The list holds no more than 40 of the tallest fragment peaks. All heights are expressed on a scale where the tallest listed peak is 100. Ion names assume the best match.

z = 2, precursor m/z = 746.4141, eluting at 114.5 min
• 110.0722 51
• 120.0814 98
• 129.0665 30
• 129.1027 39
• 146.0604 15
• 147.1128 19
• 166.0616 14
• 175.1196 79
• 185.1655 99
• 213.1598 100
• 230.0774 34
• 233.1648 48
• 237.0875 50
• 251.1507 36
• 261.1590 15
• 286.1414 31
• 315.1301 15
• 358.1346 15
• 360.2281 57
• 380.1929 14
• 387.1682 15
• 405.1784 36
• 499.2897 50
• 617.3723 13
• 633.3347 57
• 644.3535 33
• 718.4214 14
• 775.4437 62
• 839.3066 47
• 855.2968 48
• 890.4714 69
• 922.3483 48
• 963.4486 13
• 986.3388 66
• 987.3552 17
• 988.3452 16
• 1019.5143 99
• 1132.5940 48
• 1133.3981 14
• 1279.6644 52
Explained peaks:
147.1128 y1 +K
617.3723 y5
718.4214 y6 +T
775.4437 y7 +G
890.4714 y8 +D
1019.5143 y9 +E
1132.5940 y10 +L
1279.6644 y11 +F
213.1598 b2 +LV
360.2281 b3 +F
129.1027 y1-H2O
185.1655 a2
233.1648 internal-FL-CO
261.1590 internal-FL
120.0814 Imm-F
Match: LVFLEDGTSQVRK - 99%
Formula: C66H110N18O21
Calculated mass: 1490.8093 Da
Precursor error: +2.9 ppm
From protein: MAP7 domain-containing protein 3 (MAP7D3, Q8IWC1)
Protein positions: 788-800
Species: Homo sapiens
Neutral mass: 1490.814 Da

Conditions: Sample species: Homo sapiens. Recorded for this sample: strain: HEK293T; material: cells; method: Q Exactive, data-dependent MS/MS. Protease used: trypsin. Ion dissociation was performed by HCD.